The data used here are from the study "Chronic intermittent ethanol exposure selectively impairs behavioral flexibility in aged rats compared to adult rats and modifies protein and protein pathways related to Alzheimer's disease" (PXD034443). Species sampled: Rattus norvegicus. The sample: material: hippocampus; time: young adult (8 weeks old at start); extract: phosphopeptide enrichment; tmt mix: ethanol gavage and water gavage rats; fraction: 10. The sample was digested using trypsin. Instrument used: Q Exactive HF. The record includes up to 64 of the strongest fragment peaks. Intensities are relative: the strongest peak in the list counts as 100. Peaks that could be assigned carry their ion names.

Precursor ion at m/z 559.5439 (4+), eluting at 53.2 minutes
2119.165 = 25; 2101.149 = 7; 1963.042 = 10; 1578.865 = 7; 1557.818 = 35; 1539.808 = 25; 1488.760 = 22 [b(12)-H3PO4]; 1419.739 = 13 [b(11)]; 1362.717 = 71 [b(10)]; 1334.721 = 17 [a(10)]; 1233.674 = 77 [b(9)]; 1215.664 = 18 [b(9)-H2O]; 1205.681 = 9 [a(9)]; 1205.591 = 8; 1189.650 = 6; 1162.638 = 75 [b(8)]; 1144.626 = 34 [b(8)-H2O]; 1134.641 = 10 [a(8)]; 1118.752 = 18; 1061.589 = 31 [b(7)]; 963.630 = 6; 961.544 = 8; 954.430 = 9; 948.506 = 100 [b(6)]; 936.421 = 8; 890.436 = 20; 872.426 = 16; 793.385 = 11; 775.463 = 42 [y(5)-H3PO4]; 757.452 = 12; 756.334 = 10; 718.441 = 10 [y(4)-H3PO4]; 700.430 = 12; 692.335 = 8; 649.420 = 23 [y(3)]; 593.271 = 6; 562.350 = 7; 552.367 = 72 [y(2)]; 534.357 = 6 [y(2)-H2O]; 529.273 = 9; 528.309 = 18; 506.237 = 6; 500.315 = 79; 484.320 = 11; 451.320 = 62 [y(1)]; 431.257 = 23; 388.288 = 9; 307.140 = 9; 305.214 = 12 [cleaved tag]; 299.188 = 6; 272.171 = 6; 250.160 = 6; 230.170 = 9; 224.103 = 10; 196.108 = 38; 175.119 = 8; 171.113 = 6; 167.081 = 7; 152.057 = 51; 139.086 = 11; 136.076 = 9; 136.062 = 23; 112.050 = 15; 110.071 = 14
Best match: [+304.2071]-RSPSTDITAEGS[+79.9663]PTK[+304.2071]
Estimated probability: 99%
Modifications: a TMTpro tag on the N-terminus, phosphorylation on S12 and a TMTpro tag on K15
Formula: C79[13C]14H158N21[15N]4O35P
Monoisotopic mass: 2234.1441 Da
Intensity explained: 52%
Backbone bonds with an ion: 9 of 14
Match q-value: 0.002
Taxon: Rattus norvegicus
Observed mass: 2234.146 Da
Order taken from the database: R1-D6